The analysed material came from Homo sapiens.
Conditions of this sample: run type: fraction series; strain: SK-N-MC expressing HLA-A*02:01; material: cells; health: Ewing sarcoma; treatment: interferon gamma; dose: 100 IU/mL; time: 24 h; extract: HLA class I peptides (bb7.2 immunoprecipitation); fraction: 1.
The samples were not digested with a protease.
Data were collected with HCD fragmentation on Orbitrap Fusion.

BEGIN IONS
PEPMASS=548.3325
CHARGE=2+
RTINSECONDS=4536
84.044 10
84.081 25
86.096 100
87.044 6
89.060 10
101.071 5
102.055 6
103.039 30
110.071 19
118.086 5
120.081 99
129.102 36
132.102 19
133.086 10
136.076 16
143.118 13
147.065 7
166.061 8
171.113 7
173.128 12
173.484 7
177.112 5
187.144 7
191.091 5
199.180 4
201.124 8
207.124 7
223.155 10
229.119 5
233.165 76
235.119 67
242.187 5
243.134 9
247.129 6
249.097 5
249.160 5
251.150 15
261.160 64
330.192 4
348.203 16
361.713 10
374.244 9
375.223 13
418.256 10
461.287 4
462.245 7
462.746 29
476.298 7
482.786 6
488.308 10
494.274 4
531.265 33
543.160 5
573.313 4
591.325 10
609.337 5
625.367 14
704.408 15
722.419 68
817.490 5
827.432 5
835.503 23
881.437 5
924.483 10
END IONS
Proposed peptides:
* FLLPHLKDI - firm
Precursor error: +1.5 ppm | Protein's organism: Homo sapiens
Fragment ions:
84.08 imm K-NH3
86.10 imm L/I
110.07 imm H
120.08 imm F
132.10 y1
207.12 PH-CO internal
223.16 HL-CO internal
229.12 y2-H2O
233.17 a2
235.12 PH internal
242.19 LK internal
247.13 y2
251.15 HL internal
261.16 b2
348.20 LPH internal
361.71 y6++
374.24 b3
375.22 y3
418.26 y7++
461.29 LLPH internal
476.30 PHLK internal
482.79 b8++
488.31 y4
494.27 HLKD internal
591.33 PHLKD internal
625.37 y5
704.41 y6-H2O
722.42 y6
817.49 y7-H2O
835.50 y7